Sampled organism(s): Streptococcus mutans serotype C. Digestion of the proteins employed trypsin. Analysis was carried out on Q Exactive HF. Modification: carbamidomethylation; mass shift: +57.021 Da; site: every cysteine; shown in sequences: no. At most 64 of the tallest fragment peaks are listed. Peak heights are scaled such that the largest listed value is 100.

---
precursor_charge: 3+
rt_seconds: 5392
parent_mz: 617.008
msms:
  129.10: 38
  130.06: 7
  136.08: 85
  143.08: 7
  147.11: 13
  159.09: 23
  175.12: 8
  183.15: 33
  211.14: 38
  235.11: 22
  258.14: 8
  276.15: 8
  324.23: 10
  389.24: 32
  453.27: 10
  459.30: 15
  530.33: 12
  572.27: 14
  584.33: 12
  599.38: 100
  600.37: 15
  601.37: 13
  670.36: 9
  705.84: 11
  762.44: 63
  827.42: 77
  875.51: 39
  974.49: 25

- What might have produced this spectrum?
  AAIKEAQDFLYPLIEK
Confidence: confident, 99%

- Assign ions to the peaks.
    129.10 y1-H2O
  136.08 imm. Y
  143.08 b2
  147.11 y1
  183.15 internal-PL-CO
  211.14 internal-PL
  258.14 y2-H2O
  276.15 y2
  324.23 internal-PLI
  389.24 y3
  453.27 internal-PLIE
  584.33 b6
  599.38 y5
  762.44 y6
  827.42 b8
  875.51 y7
  974.49 b9

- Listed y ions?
  y1, y2, y3, y5, y6 and y7.

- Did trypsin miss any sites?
  1, namely after K4.

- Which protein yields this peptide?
  L-ribulose-5-phosphate 3-epimerase (rmpE, Q93DA7), residues 268 to 283 (other genes whose proteins hold it: 1).